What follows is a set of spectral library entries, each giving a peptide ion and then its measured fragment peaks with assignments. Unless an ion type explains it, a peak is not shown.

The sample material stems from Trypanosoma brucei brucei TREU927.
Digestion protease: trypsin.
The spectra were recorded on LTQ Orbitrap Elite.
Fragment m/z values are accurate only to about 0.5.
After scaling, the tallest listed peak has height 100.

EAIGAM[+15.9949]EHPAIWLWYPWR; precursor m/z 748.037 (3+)
Mz: 296.11; I: 4; ann: b3-H2O
Mz: 404.35; I: 5; ann: y5²⁺
Mz: 458.28; I: 33; ann: y3
Mz: 459.25; I: 11; ann: y3 isotope
Mz: 559.81; I: 4; ann: b11-H2O²⁺
Mz: 621.32; I: 54; ann: y4
Mz: 622.35; I: 13; ann: y4 isotope
Mz: 653.09; I: 39; ann: b12-H2O²⁺
Mz: 662.02; I: 11; ann: b12²⁺
Mz: 681.64; I: 24; ann: y16³⁺
Mz: 718.43; I: 19; ann: b7 or b13²⁺
Mz: 802.61; I: 25; ann: b14-H2O²⁺
Mz: 807.45; I: 100; ann: y5
Mz: 808.45; I: 36; ann: y5 isotope
Mz: 811.77; I: 11; ann: b14²⁺
Mz: 827.68; I: 9; ann: y12²⁺
Mz: 884.25; I: 11; ann: b15-H2O²⁺
Mz: 893.07; I: 8; ann: b15²⁺
Mz: 901.34; I: 20; ann: y13²⁺
Mz: 920.61; I: 19; ann: y6
Mz: 921.53; I: 11; ann: y6 isotope
Mz: 936.47; I: 4; ann: y14²⁺
Mz: 965.34; I: 68; ann: y15²⁺
Mz: 1005.57; I: 5; ann: b10-H2O
Mz: 1021.88; I: 19; ann: y16²⁺
Mz: 1106.61; I: 6; ann: y7
Mz: 1118.65; I: 24; ann: b11-H2O
Mz: 1119.74; I: 7; ann: b11-H2O isotope
Mz: 1219.79; I: 4; ann: y8
Mz: 1304.67; I: 9; ann: b12-H2O
Mz: 1305.75; I: 9; ann: b12-H2O isotope
ID confidence: 99%

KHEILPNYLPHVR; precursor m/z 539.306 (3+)
Mz: 254.57; I: 9; ann: b4²⁺ or y4²⁺
Mz: 392.95; I: 4; ann: y6²⁺
Mz: 496.80; I: 100; ann: y12³⁺
Mz: 498.37; I: 65; ann: y8²⁺ or b8²⁺
Mz: 508.29; I: 78; ann: y4 or b4
Mz: 555.03; I: 33; ann: y9²⁺ or b9²⁺
Mz: 621.45; I: 10; ann: y5 or b5
Mz: 676.04; I: 9; ann: y11²⁺
Mz: 744.67; I: 31; ann: y12²⁺
ID confidence: 99%

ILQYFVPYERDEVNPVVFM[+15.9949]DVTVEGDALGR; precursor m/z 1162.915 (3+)
Mz: 416.35; I: 7; ann: y4
Mz: 588.25; I: 7; ann: y6
Mz: 717.37; I: 40; ann: y7
Mz: 718.46; I: 8; ann: y7 isotope
Mz: 764.58; I: 11; ann: b6
Mz: 765.51; I: 7; ann: b6 isotope
Mz: 816.48; I: 11; ann: y8
Mz: 861.23; I: 22; ann: y16²⁺
Mz: 917.47; I: 28; ann: y9
Mz: 918.60; I: 16; ann: y9 isotope
Mz: 1016.43; I: 5; ann: y10
Mz: 1032.26; I: 18; ann: y19²⁺
Mz: 1105.29; I: 5; ann: b18²⁺
Mz: 1131.72; I: 11; ann: y11
Mz: 1227.12; I: 6; ann: b20-H2O²⁺
Mz: 1278.59; I: 19; ann: y12
Mz: 1286.01; I: 11; ann: b21²⁺
Mz: 1362.50; I: 100; ann: y24²⁺
Mz: 1385.96; I: 27; ann: b23²⁺
Mz: 1412.05; I: 23; ann: y25²⁺
Mz: 1425.86; I: 29; ann: y13
Mz: 1426.77; I: 13; ann: y13 isotope
Mz: 1450.53; I: 10; ann: b24²⁺
Mz: 1485.60; I: 26; ann: y26²⁺
Mz: 1524.79; I: 17; ann: y14
Mz: 1525.86; I: 11; ann: y14 isotope
Mz: 1567.18; I: 18; ann: y27²⁺
Mz: 1628.15; I: 9; ann: b28²⁺
Mz: 1652.71; I: 7; ann: b13
Mz: 1766.91; I: 10; ann: b14
ID confidence: 99%